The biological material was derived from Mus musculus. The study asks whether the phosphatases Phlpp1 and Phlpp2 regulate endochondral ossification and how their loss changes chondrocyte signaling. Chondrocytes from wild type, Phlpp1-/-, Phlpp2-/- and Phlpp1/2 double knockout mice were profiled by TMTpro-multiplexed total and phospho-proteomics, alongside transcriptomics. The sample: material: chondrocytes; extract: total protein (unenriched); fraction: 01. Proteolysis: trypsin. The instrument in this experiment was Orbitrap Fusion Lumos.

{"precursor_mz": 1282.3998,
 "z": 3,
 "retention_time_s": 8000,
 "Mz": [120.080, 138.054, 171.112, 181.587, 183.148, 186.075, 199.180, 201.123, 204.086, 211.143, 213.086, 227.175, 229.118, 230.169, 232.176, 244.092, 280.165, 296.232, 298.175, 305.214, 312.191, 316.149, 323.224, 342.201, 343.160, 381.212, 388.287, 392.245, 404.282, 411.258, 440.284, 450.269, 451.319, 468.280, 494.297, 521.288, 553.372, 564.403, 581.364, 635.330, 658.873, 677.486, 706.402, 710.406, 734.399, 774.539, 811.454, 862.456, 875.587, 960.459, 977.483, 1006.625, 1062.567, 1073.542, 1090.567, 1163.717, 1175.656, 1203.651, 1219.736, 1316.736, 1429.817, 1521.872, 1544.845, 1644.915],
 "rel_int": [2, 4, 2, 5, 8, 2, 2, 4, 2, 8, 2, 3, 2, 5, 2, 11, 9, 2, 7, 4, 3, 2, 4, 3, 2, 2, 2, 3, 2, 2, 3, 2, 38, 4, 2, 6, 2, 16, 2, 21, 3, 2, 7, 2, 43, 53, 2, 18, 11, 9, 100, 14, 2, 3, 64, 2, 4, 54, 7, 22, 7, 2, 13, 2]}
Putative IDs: {"(tmtpro)-SENVQDLLLLDVTPLSLGIETAGGVMTPLIK(tmtpro)": "high"}
Calculated monoisotopic mass: 3844.1768 Da
Matched intensity: 91%
Backbone bonds with an ion: 18 of 30
Stretches of unproven order: V12-A22, G23-V25
Annotation: 171.112 (internal LG) | 183.148 (internal PL-28) | 199.180 (internal LL-28) | 201.123 (internal VT) | 211.143 (internal PL) | 227.175 (internal LL) | 229.118 (internal DL) | 244.092 (internal EN) | 280.165 (internal VTP-18) | 298.175 (internal VTP) | 305.214 (whole tag) | 312.191 (internal TPL) | 316.149 (internal DVT) | 342.201 (internal DLL) | 343.160 (internal ENV) | 392.245 (b1) | 411.258 (internal VTPL) | 451.319 (y1) | 468.280 (internal PLSLG) | 521.288 (b2) | 564.403 (y2) | 581.364 (internal PLSLGI) | 635.330 (b3) | 677.486 (y3) | 706.402 (a4) | 734.399 (b4) | 774.539 (y4) | 862.456 (b5) | 875.587 (y5) | 960.459 (b6-17) | 977.483 (b6) | 1006.625 (y6) | 1062.567 (a7) | 1073.542 (b7-17) | 1090.567 (b7) | 1175.656 (a8) | 1203.651 (b8) | 1219.736 (y9) | 1316.736 (b9) | 1429.817 (b10) | 1544.845 (b11)